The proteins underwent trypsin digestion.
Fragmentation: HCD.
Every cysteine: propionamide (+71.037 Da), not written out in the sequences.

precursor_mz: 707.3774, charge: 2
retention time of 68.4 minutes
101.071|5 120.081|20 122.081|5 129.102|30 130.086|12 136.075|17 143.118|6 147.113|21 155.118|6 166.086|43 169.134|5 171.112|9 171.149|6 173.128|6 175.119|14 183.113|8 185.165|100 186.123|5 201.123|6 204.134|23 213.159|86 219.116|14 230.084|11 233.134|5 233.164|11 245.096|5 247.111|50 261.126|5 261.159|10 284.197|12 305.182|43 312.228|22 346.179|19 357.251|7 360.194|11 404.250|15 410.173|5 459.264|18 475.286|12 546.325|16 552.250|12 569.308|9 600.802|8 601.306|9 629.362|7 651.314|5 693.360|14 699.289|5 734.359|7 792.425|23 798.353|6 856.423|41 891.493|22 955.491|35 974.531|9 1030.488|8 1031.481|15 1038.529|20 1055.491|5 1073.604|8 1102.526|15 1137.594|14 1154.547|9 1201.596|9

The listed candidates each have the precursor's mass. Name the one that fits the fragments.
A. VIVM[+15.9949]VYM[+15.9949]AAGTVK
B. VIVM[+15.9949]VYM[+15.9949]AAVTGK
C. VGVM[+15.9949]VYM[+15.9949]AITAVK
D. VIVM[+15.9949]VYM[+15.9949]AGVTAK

Choose B, VIVM[+15.9949]VYM[+15.9949]AAVTGK.

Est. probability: 0.99
Peak labels: 129.10 = y1-H2O; 130.09 = y1-NH3; 136.08 = imm(Y); 143.12 = internal AV-CO; 147.11 = y1; 171.11 = internal AV; 173.13 = internal VT-CO; 183.11 = internal VT-H2O; 185.17 = a2; 186.12 = y2-H2O; 201.12 = internal VT; 204.13 = y2; 213.16 = b2; 219.12 = internal VM[+15.9949]-CO; 247.11 = internal VM[+15.9949]; 305.18 = y3; 312.23 = b3; 346.18 = internal VM[+15.9949]V; 360.19 = internal IVM[+15.9949]; 404.25 = y4; 410.17 = internal M[+15.9949]VY; 459.26 = b4; 475.29 = y5; 546.33 = y6; 601.31 = y11++; 629.36 = y7-CH4SO; 693.36 = y7; 792.43 = y8-CH4SO; 856.42 = y8; 891.49 = y9-CH4SO; 955.49 = y9; 1038.53 = y10-CH4SO; 1102.53 = y10; 1137.59 = y11-CH4SO; 1201.60 = y11